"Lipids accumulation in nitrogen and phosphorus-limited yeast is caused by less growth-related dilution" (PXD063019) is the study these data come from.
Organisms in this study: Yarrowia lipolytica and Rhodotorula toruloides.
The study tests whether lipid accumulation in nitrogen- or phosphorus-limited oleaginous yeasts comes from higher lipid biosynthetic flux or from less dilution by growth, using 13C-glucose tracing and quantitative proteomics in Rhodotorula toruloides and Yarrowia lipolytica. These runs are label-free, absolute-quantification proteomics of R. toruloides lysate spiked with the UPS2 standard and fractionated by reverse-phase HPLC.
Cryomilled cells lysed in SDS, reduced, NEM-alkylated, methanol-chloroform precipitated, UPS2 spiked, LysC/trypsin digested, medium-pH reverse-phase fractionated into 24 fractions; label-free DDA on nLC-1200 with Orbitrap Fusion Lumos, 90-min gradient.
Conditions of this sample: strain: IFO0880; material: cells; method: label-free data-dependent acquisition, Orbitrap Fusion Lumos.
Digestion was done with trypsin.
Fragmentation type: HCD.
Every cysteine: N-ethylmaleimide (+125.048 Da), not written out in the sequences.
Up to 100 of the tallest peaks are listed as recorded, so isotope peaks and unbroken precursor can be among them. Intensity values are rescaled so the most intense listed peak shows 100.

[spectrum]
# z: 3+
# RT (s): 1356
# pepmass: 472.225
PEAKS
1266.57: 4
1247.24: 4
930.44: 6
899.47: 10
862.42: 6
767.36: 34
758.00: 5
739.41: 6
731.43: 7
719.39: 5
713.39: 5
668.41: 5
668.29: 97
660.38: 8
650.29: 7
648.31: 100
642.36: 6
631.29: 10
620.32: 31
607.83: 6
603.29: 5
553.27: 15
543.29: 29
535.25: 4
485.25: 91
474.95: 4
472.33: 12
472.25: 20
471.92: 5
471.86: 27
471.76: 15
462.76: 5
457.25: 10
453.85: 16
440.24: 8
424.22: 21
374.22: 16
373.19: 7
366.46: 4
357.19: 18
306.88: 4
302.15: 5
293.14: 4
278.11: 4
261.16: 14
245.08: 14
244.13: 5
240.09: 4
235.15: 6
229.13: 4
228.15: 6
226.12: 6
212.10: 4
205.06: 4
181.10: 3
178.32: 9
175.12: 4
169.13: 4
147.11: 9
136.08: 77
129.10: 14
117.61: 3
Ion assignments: 147.11 (y1 +K), 261.16 (y2 +N), 424.22 (y3 +Y), 553.27 (y4 +E), 668.29 (y5 +N[Deamidated]), 767.36 (y6 +V), 930.44 (y7 +Y), 228.15 (b2 +RA), 357.19 (b3 +E), 485.25 (b4 +Q), 648.31 (b5 +Y), 862.42 (b7 +VN[Deamidated]), 129.10 (y1-H2O), 244.13 (y2-NH3), 535.25 (y4-H2O), 650.29 (y5-H2O), 631.29 (b5-NH3), 457.25 (a4), 620.32 (a5), 245.08 (int N[Deamidated]E), 278.11 (int YN), 136.08 (imm Y)
Leading candidate: RAEQYVN[Deamidated]EYNK - 99%
Calculated mass: 1413.6525 Da; Bonds covered: 9 of 10; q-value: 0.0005; Neutral mass: 1413.653 Da; Stretches of unproven order: R1-A2